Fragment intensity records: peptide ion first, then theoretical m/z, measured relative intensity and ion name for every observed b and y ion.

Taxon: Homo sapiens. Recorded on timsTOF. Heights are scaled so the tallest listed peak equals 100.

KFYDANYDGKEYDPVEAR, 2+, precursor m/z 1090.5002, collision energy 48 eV
571.3198 100 = y5, 625.2980 53 = b5, 849.4101 45 = y7, 978.4527 9 = y8, 1017.4312 61 = b8
1494.6536 39 = b12

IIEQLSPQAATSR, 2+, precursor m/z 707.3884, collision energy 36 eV
356.2180 46 = b3, 363.1987 50 = y3, 484.2766 49 = b4, 505.2729 66 = y5, 597.3607 47 = b5
633.3315 35 = y6, 684.3926 58 = b6, 730.3842 76 = y7, 817.4163 100 = y8, 930.5003 36 = y9
1058.5590 75 = y10, 1187.6014 59 = y11

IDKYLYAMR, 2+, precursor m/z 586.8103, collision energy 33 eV
377.1966 37 = y3, 520.2766 37 = b4, 540.2599 100 = y4, 633.3607 43 = b5, 653.3439 97 = y5
816.4073 34 = y6, 944.5023 38 = y7, 1059.5292 43 = y8

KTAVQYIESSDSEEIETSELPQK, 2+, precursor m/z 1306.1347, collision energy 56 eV
372.2242 89 = y3, 614.3508 54 = y5, 691.3774 80 = b6, 802.4305 100 = y7, 804.4614 100 = b7
1173.5997 29 = y10

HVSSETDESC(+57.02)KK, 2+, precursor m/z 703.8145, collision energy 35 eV
324.1666 97 = b3, 435.2384 81 = y3, 522.2704 88 = y4, 651.3130 71 = y5, 867.3876 48 = y7
885.3585 66 = b8, 996.4302 100 = y8, 1170.4943 56 = y10

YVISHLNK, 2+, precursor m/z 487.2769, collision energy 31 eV
261.1557 34 = y2, 374.2398 59 = y3, 511.2987 35 = y4, 598.3307 96 = y5, 600.3140 53 = b5
711.4148 100 = y6, 810.4832 14 = y7, 827.4410 36 = b7

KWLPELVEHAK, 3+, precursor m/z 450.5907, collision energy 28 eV
355.2088 60 = y3, 428.2656 100 = b3, 461.7533 37 = y8++, 484.2514 71 = y4, 525.3184 41 = b4
566.8111 43 = b9++, 583.3198 91 = y5, 654.3610 24 = b5, 696.4039 60 = y6, 767.4450 40 = b6
825.4465 43 = y7, 922.4993 11 = y8, 1035.5834 39 = y9

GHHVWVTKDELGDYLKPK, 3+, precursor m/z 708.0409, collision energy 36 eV
244.1656 47 = y2, 332.1466 46 = b3, 372.2605 49 = y3, 431.2150 48 = b4, 589.3086 77 = y10++
595.2911 67 = b10++, 617.2943 26 = b5, 648.4079 26 = y5, 651.8331 24 = b11++, 703.8799 37 = y12++
716.3627 25 = b6, 737.8573 100 = b13++, 763.4349 13 = y6, 817.4104 30 = b7, 819.3890 53 = b14++
820.4564 39 = y7, 846.4538 34 = y14++, 875.9310 37 = b15++, 895.9880 28 = y15++, 933.5404 33 = y8
939.9785 20 = b16++, 945.5054 25 = b8, 964.5175 30 = y16++, 1062.5830 24 = y9, 1177.6100 26 = y10
1302.6589 16 = b11, 1305.7048 13 = y11